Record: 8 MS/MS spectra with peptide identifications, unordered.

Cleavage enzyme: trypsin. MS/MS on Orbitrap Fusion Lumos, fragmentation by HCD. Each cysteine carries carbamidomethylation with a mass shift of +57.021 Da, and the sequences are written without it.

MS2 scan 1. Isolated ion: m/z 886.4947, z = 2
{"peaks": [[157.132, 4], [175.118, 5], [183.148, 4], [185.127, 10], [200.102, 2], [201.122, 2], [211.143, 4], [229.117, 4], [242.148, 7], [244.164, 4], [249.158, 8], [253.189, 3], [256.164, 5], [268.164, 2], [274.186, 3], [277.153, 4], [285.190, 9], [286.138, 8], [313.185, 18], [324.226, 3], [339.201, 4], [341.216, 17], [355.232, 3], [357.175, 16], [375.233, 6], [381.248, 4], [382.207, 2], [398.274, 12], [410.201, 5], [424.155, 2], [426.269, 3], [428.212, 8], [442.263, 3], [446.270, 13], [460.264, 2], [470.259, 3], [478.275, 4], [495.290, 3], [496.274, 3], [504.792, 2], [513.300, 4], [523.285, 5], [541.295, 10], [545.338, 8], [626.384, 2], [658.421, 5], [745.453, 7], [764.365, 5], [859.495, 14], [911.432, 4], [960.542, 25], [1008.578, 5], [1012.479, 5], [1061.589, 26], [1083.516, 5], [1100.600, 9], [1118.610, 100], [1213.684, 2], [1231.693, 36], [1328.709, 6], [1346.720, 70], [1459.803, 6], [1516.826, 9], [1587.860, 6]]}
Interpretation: LAAGIDLGTTNSLVATVR
Confidence in the match: very strong
Monoisotopic mass: 1770.9840 Da
Error: -5.1 ppm
Cleavages seen: 16 of 17
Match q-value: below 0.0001
Annotated peaks:
m/z 1118.610: y11+
m/z 1346.720: y13+
m/z 1231.693: y12+
m/z 1061.589: y10+
m/z 960.542: y9+
m/z 313.185: b4+
m/z 357.175: internal AGID
m/z 859.495: y8+
m/z 446.270: y4+
m/z 398.274: a5+
m/z 541.295: b6+
m/z 185.127: b2+
m/z 1516.826: y15+
m/z 1100.600: y11-H2O+
m/z 285.190: a4+
m/z 545.338: y5+
m/z 286.138: internal GID
m/z 745.453: y7+
m/z 242.148: internal AGI
m/z 1328.709: y13-H2O+
m/z 1459.803: y14+
m/z 375.233: y3+
m/z 1587.860: y16+
m/z 175.118: y1+
m/z 523.285: b6-H2O+
m/z 256.164: b3+
m/z 658.421: y6+
m/z 229.117: internal ID
m/z 157.132: a2+
m/z 513.300: a6+
m/z 426.269: b5+
m/z 274.186: y2+
m/z 200.102: internal AAG
m/z 201.122: internal SL
m/z 1213.684: y12-H2O+

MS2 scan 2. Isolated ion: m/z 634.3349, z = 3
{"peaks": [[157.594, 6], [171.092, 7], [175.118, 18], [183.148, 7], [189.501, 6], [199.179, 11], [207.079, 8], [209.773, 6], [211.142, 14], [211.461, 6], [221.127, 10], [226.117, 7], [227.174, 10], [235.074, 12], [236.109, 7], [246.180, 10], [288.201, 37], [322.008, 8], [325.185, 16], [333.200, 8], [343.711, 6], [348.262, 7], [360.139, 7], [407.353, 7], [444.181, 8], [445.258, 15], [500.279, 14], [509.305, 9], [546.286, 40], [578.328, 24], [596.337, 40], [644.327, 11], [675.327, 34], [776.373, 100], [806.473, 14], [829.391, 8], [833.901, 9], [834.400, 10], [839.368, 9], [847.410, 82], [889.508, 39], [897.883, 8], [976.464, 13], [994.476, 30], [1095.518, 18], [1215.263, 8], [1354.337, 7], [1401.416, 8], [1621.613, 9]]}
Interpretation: LPQVASPLTFATEEEIR
Confidence in the match: very strong
Monoisotopic mass: 1899.9942 Da
Error: -5.9 ppm
Cleavages seen: 11 of 16
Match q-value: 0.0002
Annotated peaks:
m/z 776.373: y6+
m/z 847.410: y7+
m/z 596.337: b6+
m/z 546.286: y4+
m/z 889.508: b9-H2O+
m/z 288.201: y2+
m/z 675.327: y5+
m/z 994.476: y8+
m/z 578.328: b6-H2O+
m/z 175.118: y1+
m/z 1095.518: y9+
m/z 325.185: internal PQV
m/z 211.142: b2+
m/z 806.473: b8+
m/z 976.464: y8-H2O+
m/z 644.327: y11-H2O++
m/z 509.305: b5+
m/z 183.148: a2+
m/z 226.117: internal PQ
m/z 360.139: internal TEE

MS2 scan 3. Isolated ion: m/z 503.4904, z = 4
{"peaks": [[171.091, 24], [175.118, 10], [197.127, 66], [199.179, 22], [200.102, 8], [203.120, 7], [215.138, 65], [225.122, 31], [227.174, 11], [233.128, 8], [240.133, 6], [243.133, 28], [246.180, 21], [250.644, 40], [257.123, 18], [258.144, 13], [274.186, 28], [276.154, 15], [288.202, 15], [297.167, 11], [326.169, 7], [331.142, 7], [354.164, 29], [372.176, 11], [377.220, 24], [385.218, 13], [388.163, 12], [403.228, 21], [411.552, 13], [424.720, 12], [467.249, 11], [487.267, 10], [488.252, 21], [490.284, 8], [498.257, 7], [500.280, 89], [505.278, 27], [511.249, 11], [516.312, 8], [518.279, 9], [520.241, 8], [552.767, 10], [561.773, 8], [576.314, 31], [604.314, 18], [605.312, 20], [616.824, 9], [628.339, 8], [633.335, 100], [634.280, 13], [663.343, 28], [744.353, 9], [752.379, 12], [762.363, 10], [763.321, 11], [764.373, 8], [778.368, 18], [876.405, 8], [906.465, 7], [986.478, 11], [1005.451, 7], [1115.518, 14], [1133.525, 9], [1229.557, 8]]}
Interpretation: EIELEDKFENMGAQMVK
Confidence in the match: very strong
Monoisotopic mass: 2009.9438 Da
Error: -5.6 ppm
Cleavages seen: 9 of 16
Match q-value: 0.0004
Annotated peaks:
m/z 633.335: y6+
m/z 215.138: a2+
m/z 225.122: b2-H2O+
m/z 576.314: y5+
m/z 354.164: b3-H2O+
m/z 243.133: b2+
m/z 505.278: y4+
m/z 377.220: y3+
m/z 246.180: y2+
m/z 488.252: y4-NH3+
m/z 257.123: internal GAQ
m/z 1115.518: b9-H2O+
m/z 388.163: internal MGAQ
m/z 986.478: b8-H2O+
m/z 372.176: b3+
m/z 467.249: b4-H2O+
m/z 487.267: y4-H2O+
m/z 1133.525: b9+
m/z 876.405: y15-NH3++
m/z 520.241: internal EDKF
m/z 1229.557: b10-H2O+
m/z 764.373: y7+
m/z 331.142: internal AQM

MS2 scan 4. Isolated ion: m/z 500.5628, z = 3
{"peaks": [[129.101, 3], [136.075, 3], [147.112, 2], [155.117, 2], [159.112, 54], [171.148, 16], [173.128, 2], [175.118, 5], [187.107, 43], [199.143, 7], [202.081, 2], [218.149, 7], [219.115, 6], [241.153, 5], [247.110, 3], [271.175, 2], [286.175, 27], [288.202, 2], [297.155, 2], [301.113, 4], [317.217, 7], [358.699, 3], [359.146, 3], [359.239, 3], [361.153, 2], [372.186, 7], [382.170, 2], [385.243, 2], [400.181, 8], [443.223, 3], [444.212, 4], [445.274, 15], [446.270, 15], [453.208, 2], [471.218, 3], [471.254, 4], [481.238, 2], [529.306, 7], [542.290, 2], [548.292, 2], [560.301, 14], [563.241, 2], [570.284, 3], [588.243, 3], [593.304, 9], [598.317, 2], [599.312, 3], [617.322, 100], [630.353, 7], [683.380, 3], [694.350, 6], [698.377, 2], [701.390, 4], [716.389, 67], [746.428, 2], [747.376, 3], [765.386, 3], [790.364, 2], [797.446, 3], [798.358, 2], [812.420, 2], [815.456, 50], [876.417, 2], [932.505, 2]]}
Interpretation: M(ox)VNSGTEATM(ox)SAIR
Confidence in the match: strong
Monoisotopic mass: 1498.6756 Da
Error: -6.0 ppm
Cleavages seen: 9 of 13
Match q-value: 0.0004
Annotated peaks:
m/z 446.270: y4+
m/z 593.304: y5+
m/z 630.353: y6-CH4SO+
m/z 529.306: y5-CH4SO+
m/z 694.350: y6+
m/z 219.115: a2+
m/z 175.118: y1+
m/z 701.390: y7-CH4SO+
m/z 359.239: y3+
m/z 247.110: b2+
m/z 747.376: y7-H2O+
m/z 765.386: y7+
m/z 588.243: b6-H2O+
m/z 288.202: y2+
m/z 297.155: y5++
m/z 271.175: y2-NH3+
m/z 876.417: y8-H2O+
m/z 361.153: b3+

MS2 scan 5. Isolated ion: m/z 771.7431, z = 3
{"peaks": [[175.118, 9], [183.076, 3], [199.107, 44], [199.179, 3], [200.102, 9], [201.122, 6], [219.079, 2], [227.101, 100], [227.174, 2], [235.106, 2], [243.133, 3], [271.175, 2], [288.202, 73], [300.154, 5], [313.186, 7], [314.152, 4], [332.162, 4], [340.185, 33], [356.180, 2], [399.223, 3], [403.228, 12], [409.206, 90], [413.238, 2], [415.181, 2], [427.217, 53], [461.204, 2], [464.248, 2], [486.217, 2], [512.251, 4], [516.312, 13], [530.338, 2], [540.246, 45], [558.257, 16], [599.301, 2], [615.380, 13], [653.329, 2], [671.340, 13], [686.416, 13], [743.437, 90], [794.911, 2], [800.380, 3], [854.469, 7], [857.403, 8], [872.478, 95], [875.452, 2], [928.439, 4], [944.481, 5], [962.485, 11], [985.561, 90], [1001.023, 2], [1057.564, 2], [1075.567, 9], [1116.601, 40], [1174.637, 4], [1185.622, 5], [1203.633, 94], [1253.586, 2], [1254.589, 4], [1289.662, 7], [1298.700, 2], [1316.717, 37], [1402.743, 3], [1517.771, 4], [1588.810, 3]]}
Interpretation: AQLLADLADLDVLSTEDLKNR
Confidence in the match: strong
Monoisotopic mass: 2312.2224 Da
Error: -6.4 ppm
Cleavages seen: 13 of 20
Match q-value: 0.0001
Annotated peaks:
m/z 962.485: y8+
m/z 200.102: b2+
m/z 1075.567: y9+
m/z 175.118: y1+
m/z 313.186: b3+
m/z 1289.662: y11+
m/z 944.481: y17++
m/z 1174.637: y10+
m/z 1517.771: y13+
m/z 183.076: b2-NH3+
m/z 1402.743: y12+
m/z 1588.810: y14+
m/z 1001.023: y18++
m/z 794.911: y14++
m/z 1057.564: y19++
m/z 875.452: y7+
m/z 530.338: y4+

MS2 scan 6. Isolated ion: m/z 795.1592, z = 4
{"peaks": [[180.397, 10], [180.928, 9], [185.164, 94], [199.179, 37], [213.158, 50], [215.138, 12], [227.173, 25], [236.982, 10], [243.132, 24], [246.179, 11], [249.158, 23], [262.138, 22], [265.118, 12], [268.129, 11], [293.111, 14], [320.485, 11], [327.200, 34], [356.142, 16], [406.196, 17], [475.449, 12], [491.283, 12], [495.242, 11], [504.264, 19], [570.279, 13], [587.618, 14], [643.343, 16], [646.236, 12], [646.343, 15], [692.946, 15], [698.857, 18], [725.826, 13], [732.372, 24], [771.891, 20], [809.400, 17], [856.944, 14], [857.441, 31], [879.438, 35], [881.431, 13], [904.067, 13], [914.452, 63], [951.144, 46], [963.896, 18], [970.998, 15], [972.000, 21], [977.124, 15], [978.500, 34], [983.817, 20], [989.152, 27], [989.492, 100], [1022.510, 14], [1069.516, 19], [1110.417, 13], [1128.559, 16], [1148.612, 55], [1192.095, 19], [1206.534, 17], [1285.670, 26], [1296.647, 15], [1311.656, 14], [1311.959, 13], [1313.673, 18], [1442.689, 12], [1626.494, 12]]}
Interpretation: LVNPEELKQDAIDAVEQHGIVFIDEIDK
Confidence in the match: very strong
Monoisotopic mass: 3176.6241 Da
Error: -5.2 ppm
Cleavages seen: 14 of 27
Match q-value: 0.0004
Annotated peaks:
m/z 185.164: a2+
m/z 914.452: y16++
m/z 1148.612: y10+
m/z 213.158: b2+
m/z 951.144: y25+++
m/z 879.438: y7+
m/z 327.200: b3+
m/z 978.500: y8+
m/z 989.152: y26+++
m/z 1285.670: y11+
m/z 243.132: internal EL
m/z 732.372: y6+
m/z 262.138: y2+
m/z 771.891: y13++
m/z 1192.095: y21++
m/z 504.264: y4+
m/z 698.857: y12-NH3++
m/z 356.142: internal PEE
m/z 643.343: y11++
m/z 970.998: y17++
m/z 856.944: y15++
m/z 215.138: internal EL-CO

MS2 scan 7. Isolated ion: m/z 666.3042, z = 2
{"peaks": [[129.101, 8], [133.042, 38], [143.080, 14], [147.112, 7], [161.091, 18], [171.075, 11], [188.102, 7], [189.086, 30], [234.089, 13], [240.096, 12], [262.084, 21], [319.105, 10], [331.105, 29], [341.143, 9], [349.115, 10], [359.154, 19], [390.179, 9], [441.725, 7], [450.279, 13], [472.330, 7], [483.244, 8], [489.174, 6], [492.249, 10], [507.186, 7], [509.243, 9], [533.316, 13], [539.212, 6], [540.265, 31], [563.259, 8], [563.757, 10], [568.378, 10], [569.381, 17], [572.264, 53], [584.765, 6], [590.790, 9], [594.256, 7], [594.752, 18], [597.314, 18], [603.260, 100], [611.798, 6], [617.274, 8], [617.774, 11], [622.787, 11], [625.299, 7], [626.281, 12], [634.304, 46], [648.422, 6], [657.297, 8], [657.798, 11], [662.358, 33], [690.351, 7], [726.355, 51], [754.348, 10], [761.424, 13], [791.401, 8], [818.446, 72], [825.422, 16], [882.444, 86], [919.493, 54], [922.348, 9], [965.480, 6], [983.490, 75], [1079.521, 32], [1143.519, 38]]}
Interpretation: STCTGVEM(ox)FRK
Confidence in the match: very strong
Monoisotopic mass: 1330.6010 Da
Error: -5.3 ppm
Cleavages seen: 9 of 10
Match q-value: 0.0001
Annotated peaks:
m/z 882.444: y7+
m/z 983.490: y8+
m/z 818.446: y7-CH4SO+
m/z 919.493: y8-CH4SO+
m/z 572.264: y9++
m/z 726.355: y5+
m/z 634.304: precursor-CH4SO++
m/z 133.042: imm(C(cam))
m/z 1143.519: y9+
m/z 662.358: y5-CH4SO+
m/z 1079.521: y9-CH4SO+
m/z 540.265: y9-CH4SO++
m/z 189.086: b2+
m/z 331.105: b3-H2O+
m/z 262.084: internal TC
m/z 597.314: y4+
m/z 161.091: a2+
m/z 825.422: y6+
m/z 761.424: y6-CH4SO+
m/z 234.089: internal TC-CO
m/z 533.316: y4-CH4SO+
m/z 450.279: y3+
m/z 622.787: y10++
m/z 657.798: precursor-H2O++ M+1
m/z 171.075: b2-H2O+
m/z 563.757: y9-H2O++ M+1
m/z 349.115: b3+
m/z 492.249: y8++
m/z 319.105: internal CTG
m/z 590.790: y10-CH4SO++
m/z 657.297: precursor-H2O++
m/z 563.259: y9-H2O++
m/z 129.101: y1-H2O+
m/z 483.244: y8-H2O++
m/z 147.112: y1+
m/z 507.186: b5+
m/z 441.725: y7++
m/z 965.480: y8-H2O+
m/z 489.174: b5-H2O+

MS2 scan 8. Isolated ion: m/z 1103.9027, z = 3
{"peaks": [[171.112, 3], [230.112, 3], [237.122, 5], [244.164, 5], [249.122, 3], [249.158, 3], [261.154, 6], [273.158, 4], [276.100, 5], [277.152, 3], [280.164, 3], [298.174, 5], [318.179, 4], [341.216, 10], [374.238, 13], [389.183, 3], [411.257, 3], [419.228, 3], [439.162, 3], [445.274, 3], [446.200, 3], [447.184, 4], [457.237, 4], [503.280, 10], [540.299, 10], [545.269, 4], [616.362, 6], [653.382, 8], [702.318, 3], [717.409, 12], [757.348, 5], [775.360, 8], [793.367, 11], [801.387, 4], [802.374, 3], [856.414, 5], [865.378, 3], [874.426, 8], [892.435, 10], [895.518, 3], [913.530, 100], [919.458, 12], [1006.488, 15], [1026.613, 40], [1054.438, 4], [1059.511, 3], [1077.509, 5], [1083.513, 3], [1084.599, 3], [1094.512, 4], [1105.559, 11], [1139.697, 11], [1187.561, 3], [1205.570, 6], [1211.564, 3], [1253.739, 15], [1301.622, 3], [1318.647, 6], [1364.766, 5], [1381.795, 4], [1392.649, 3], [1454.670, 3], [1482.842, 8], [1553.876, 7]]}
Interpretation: VAFTGSTEVGQQIM(ox)QYATQNIIPVTLELGGK
Confidence in the match: very strong
Monoisotopic mass: 3308.6962 Da
Error: -3.0 ppm
Cleavages seen: 20 of 30
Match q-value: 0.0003
Annotated peaks:
m/z 913.530: y9+
m/z 1026.613: y10+
m/z 1253.739: y12+
m/z 374.238: y4+
m/z 717.409: y7+
m/z 793.367: b8+
m/z 1139.697: y11+
m/z 892.435: b9+
m/z 540.299: internal PVTLE
m/z 341.216: internal NII
m/z 503.280: y5+
m/z 653.382: internal PVTLEL
m/z 775.360: b8-H2O+
m/z 874.426: b9-H2O+
m/z 1482.842: y14+
m/z 1553.876: y15+
m/z 261.154: y3+
m/z 1205.570: b12+
m/z 1318.647: b13+
m/z 616.362: y6+
m/z 1364.766: y13-NH3+
m/z 298.174: internal PVT
m/z 276.100: internal M(ox)Q
m/z 1077.509: b11+
m/z 545.269: b6-H2O+
m/z 318.179: b3+
m/z 1381.795: y13+
m/z 457.237: internal TQNI
m/z 1059.511: b11-H2O+
m/z 895.518: y9-H2O+
m/z 439.162: internal M(ox)QY
m/z 411.257: internal IPVT
m/z 1187.561: b12-H2O+
m/z 419.228: b4+
m/z 171.112: b2+
m/z 230.112: internal TQ
m/z 249.122: internal FT
m/z 1301.622: b13-NH3+
m/z 280.164: internal PVT-H2O
m/z 389.183: internal QIM(ox)